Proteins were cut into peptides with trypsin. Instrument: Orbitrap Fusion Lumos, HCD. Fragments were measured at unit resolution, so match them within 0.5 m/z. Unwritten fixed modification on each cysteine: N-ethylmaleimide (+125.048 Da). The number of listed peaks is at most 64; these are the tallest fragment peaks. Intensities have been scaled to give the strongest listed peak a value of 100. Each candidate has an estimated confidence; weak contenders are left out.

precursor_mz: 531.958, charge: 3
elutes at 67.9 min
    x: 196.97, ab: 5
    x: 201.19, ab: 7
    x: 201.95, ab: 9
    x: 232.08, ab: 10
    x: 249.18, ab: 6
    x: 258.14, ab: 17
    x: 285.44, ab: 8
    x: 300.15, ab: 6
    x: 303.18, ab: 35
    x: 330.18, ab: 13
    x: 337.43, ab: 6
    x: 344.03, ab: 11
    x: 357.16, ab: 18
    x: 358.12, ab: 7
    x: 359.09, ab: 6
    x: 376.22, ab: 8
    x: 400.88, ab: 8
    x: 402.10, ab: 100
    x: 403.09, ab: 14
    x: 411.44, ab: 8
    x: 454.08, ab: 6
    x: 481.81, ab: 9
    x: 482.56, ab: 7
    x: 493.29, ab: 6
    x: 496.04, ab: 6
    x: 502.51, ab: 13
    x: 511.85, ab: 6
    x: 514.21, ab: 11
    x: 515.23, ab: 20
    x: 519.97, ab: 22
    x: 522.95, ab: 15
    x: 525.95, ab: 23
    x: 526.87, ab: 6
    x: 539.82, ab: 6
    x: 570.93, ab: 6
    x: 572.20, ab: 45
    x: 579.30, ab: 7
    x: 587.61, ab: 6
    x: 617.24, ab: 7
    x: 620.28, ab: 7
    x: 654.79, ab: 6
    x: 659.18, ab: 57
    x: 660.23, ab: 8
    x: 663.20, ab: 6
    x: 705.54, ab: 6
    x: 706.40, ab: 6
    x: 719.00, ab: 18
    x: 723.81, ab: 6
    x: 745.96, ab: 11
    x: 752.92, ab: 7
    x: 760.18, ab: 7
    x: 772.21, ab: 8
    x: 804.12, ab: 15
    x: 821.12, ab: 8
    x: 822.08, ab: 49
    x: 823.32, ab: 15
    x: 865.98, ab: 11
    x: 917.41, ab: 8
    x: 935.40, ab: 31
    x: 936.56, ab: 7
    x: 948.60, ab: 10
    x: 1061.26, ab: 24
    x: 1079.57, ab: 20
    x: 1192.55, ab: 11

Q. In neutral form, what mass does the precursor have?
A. Neutral mass: 1592.852 Da; formula: (m/z − 1.00728) × 3.

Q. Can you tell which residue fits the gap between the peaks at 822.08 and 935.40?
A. Observed 113.32, residue mass 113.08, matched to leucine or isoleucine (L/I).

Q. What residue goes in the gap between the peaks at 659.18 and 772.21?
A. The observed gap, 113.03, agrees with the residue mass of leucine or isoleucine (L/I), 113.08.

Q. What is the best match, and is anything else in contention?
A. EELHELALSGIVAGR
P(correct): 0.99
Lower-ranked matches: nothing close

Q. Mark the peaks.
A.
232.08 → y2
303.18 → y3
402.10 → y4
515.23 → y5
258.14 → y5 2+
572.20 → y6
659.18 → y7
330.18 → y7 2+
772.21 → y8
376.22 → b6 2+
822.08 → b7
935.40 → b8
511.85 → b9 2+
1079.57 → b10
1192.55 → b11
620.28 → b5-H2O
917.41 → b8-H2O
344.03 → a3
525.95 → precursor-H2O 3+
403.09 → y4 13C
660.23 → y7 13C
936.56 → b8 13C

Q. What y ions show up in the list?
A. y2, y3, y4, y5, y6, y7 and y8.

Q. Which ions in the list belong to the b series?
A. b6, b7, b8, b9, b10 and b11.